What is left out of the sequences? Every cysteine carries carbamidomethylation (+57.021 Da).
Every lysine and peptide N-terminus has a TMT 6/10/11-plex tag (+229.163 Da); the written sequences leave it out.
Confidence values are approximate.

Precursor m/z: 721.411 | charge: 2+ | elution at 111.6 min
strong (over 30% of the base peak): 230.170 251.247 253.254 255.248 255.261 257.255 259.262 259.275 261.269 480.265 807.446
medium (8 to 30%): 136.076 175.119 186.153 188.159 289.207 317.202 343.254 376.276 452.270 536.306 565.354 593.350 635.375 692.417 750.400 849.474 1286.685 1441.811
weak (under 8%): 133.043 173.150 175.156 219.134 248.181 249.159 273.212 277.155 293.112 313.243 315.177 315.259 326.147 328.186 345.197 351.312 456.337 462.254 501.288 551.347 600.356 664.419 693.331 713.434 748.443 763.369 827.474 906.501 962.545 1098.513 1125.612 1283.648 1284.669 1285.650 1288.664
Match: SYLVDVCK
P(correct): 99%
PTMs: only the fixed ones; Formula: C59[13C]8H110N12[15N]2O18S; Calculated mass: 1440.8052 Da; Backbone bonds with an ion: 7 of 7; Protein's organism: Mytilus galloprovincialis; Measured neutral mass: 1440.807 Da; Order taken from the database: none
Annotated peaks: [(133.043, "C(cam) immonium"), (136.076, "Y immonium"), (230.170, "whole tag"), (289.207, "a1+"), (317.202, "b1+"), (328.186, "int(LVD)"), (376.276, "y1+"), (452.270, "a2+"), (462.254, "b2-H2O+"), (480.265, "b2+"), (536.306, "y2+"), (565.354, "a3+"), (593.350, "b3+"), (635.375, "y3+"), (664.419, "a4+"), (692.417, "b4+"), (750.400, "y4+"), (807.446, "b5+"), (849.474, "y5+"), (962.545, "y6+"), (1125.612, "y7+"), (1441.811, "parent+")]

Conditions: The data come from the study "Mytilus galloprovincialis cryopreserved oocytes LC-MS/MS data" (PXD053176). Sample origin: Mytilus galloprovincialis. Sample details: material: oocytes; multiplexed conditions: seawater control, DMSO 1.5 M, ethylene glycol 1.5 M, each cryoprotectant with flash freezing or monitored slow freezing; fraction: 5. The digesting enzyme was trypsin. The data come from LTQ Orbitrap Elite.